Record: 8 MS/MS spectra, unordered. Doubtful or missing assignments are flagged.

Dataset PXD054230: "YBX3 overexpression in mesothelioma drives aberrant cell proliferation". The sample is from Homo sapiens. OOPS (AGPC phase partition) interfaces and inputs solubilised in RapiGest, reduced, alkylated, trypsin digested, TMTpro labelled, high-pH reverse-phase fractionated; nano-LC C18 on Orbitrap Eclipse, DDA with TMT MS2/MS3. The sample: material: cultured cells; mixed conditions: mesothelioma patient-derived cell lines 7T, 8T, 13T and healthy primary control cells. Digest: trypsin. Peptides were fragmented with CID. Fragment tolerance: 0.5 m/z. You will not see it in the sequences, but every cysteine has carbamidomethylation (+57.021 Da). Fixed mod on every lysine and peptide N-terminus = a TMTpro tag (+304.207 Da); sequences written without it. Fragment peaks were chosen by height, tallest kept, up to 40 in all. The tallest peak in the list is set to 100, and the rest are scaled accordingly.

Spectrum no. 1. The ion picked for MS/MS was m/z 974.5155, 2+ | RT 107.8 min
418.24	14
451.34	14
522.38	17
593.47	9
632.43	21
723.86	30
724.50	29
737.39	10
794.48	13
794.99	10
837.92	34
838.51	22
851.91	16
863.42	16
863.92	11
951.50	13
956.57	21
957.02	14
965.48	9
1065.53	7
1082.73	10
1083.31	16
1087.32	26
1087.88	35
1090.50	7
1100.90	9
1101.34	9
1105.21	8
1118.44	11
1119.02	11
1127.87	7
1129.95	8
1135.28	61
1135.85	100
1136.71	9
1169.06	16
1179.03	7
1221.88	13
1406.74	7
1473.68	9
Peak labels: none
Plausible peptides: no confident match

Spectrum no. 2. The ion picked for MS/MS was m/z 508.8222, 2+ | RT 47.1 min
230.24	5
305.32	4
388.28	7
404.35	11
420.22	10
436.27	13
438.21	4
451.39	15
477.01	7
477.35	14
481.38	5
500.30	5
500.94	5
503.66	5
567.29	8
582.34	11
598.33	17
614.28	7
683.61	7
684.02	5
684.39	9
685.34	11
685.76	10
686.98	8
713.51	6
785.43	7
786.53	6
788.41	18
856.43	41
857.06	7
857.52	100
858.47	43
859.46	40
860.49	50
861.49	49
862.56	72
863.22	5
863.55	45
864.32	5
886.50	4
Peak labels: none
Plausible peptides: unidentified

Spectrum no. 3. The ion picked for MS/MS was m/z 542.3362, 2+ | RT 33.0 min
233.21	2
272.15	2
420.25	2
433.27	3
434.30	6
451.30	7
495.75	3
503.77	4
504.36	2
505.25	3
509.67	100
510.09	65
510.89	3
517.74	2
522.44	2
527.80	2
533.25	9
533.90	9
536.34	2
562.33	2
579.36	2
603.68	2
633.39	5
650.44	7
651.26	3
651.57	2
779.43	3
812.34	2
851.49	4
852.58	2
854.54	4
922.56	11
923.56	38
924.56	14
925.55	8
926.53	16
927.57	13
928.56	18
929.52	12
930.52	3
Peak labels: none
Plausible peptides: no reliable match

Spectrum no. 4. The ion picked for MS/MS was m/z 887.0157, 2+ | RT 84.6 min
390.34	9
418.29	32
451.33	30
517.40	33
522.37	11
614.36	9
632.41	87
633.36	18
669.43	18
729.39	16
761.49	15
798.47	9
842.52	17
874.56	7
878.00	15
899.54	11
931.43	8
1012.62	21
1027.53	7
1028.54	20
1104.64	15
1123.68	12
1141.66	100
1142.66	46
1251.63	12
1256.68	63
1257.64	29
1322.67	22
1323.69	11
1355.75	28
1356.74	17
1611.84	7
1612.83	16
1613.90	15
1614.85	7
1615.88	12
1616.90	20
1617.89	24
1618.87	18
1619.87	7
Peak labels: none
Plausible peptides: unknown

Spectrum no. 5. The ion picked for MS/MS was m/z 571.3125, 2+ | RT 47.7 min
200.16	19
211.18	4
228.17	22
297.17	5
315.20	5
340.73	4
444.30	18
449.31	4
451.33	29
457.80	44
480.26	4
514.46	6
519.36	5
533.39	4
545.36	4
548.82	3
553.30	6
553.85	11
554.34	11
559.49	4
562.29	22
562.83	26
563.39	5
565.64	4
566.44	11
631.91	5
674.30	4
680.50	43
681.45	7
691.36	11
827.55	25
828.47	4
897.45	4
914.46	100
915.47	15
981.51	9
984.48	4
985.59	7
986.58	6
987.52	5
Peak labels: none
Plausible peptides: no peptide assigned

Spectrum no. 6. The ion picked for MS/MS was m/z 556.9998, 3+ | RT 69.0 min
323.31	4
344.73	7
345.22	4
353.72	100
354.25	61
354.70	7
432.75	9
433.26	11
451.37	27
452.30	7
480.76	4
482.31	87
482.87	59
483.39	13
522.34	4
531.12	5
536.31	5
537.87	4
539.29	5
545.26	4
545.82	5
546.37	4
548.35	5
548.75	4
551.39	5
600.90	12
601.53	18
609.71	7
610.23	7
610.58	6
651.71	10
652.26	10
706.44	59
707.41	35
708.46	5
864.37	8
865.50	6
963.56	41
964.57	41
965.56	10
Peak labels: none
Plausible peptides: unknown

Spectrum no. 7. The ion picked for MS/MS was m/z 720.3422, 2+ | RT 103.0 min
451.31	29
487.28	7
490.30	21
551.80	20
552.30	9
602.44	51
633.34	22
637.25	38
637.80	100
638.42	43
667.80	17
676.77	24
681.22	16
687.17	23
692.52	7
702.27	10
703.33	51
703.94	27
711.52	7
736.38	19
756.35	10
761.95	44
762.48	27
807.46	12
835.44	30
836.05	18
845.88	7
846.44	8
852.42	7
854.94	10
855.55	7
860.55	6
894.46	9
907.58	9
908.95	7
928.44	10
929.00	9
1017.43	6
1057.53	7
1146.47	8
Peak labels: none
Plausible peptides: not identified

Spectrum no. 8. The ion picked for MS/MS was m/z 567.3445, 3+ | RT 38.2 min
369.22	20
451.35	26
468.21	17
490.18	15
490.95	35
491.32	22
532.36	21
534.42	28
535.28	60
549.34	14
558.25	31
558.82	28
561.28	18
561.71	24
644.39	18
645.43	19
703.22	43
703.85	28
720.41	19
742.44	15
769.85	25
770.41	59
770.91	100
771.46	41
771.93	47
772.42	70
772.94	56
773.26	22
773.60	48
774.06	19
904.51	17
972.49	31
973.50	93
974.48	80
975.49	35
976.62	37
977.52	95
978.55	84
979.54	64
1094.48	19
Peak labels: none
Plausible peptides: no confident match